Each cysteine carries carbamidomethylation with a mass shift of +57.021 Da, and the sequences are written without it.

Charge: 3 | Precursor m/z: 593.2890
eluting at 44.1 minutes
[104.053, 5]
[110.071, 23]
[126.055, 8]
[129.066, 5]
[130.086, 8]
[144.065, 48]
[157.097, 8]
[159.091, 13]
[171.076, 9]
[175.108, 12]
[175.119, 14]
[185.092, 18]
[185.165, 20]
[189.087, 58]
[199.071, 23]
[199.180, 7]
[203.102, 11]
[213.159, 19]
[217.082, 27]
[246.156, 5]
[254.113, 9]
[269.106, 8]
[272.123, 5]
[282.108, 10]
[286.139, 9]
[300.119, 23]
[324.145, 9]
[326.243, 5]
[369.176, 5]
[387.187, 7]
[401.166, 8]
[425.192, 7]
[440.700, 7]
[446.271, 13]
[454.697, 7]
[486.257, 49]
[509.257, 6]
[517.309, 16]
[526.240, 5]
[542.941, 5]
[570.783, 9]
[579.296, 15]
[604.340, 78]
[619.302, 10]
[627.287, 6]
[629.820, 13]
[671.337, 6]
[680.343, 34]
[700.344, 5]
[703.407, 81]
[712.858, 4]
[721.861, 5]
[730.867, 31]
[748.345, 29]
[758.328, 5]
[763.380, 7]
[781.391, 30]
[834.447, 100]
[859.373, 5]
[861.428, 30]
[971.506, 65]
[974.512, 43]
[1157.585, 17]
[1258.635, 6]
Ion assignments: y8 (834.447); y7 (703.407); y6 (604.340); y9 (971.506); a2 (189.087); y9 2+ (486.257); y12 2+ (680.343); y13 2+ (730.867); y14 2+ (781.391); b2 (217.082); H immonium (110.071); b2-H2O (199.071); b3-H2O (300.119); int TT-H2O (185.092); y10 (1157.585); y5 (517.309); y10 2+ (579.296); y1 (175.119); y11 2+ (629.820); y4 (446.271); W immonium (159.091); int TT-CO (175.108); int TT (203.102); y10-NH3 2+ (570.783); int WH (324.145); int HM (269.106); b4-H2O (401.166); int TWH (425.192); y11 (1258.635); y12-H2O 2+ (671.337); int TTWH (526.240); y2 (246.156); y13-H2O 2+ (721.861); M immonium (104.053)
Suggested sequence: DTTTTTWHMVSATVAR
Conf.: 99%
Chemical formula: C75H120N22O26S | Monoisotopic mass: 1776.8465 Da | Error: -0.7 ppm | Intensity explained: 70% | Backbone bonds with an ion: 13 of 15 | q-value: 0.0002 | Species: Homo sapiens | Precursor neutral mass: 1776.845 Da | Residues the ladder does not order: D1-T2, T13-V14

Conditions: Taxon: Homo sapiens. Proteins were proteolysed with trypsin. Instrument = Q Exactive; fragmentation = HCD.